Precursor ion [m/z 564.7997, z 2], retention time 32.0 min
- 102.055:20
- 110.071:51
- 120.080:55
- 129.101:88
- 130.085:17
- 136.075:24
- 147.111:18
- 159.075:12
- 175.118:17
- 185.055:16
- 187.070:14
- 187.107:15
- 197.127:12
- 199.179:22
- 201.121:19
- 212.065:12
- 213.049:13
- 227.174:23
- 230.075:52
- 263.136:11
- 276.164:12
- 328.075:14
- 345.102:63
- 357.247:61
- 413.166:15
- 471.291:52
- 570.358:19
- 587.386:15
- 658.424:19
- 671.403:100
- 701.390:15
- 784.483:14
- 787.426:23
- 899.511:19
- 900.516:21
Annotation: y1 (147.111); y3 (357.247); y4 (471.291); y5 (570.358); y6 (671.403); y7 (784.483); y8 (899.511); b2 (230.075); b3 (345.102); y1-H2O (129.101); y1-NH3 (130.085); b2-H2O (212.065); b2-NH3 (213.049); b3-NH3 (328.075); internal-TV (201.121); y8+i (900.516)
Proposed peptide: DNDLTVNPLK (prob. 0.99)
Mods: none | Elemental formula: C48H81N13O18 | Monoisotopic mass: 1127.5823 Da | Precursor mass error: +2.3 ppm | Bond coverage: 7 of 9 | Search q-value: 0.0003 | Protein: Large ribosomal subunit assembly factor BipA (bipA, Q9KNJ4) | Residues: 534-543 | Taxon: Vibrio cholerae | Order not fixed by the main ion series: D1-N2, P8-L9

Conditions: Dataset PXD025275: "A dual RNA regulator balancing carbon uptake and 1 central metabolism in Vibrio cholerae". Sample from Vibrio cholerae O1 biovar El Tor str. N16961. Co-immunoprecipitation proteomics to identify proteins binding the small protein VcdP in Vibrio cholerae. Wild-type cells carrying an empty vector control or a SPA-tagged VcdP over-expression plasmid were pulled down with anti-FLAG antibody, in three replicates each. Experimental condition: material: cell lysate immunoprecipitate; genotype: wild type with empty vector control; treatment: anti-FLAG pull-down; medium: LB; time: mid-log phase. Proteolytic enzyme: trypsin. Spectra were recorded on Q Exactive Plus using HCD fragmentation.